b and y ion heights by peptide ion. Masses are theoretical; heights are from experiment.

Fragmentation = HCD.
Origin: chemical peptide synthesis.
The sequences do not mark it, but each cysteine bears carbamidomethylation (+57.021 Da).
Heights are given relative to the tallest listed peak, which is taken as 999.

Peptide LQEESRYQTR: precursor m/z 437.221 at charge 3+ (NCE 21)
242.15	140	b2
371.19	10	b3
405.71	60	y6++
470.24	70	y7++
534.76	999	y8++
598.79	390	y9++

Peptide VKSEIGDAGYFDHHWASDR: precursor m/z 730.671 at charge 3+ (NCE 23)
228.17	166	b2
454.71	166	y7++
817.34	333	y14++
873.88	166	y15++
938.41	83	y16++
981.92	999	y17++

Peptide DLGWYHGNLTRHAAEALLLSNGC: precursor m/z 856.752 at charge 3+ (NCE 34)
179.05	999	y1
229.12	80	b2
236.07	689	y2
286.14	80	b3
350.11	110	y3
437.14	70	y4
472.22	90	b4
550.23	40	y5
635.28	40	b5
657.32	30	b11++
663.31	20	y6
725.85	70	b12++
761.37	140	b13++
772.34	80	b6
796.89	110	b14++
829.36	20	b7
861.41	420	b15++
896.93	819	b16++
943.41	10	b8
953.47	480	b17++
1010.01	180	b18++
1056.49	10	b9
1066.56	40	b19++
1110.07	10	b20++
1195.60	10	b22++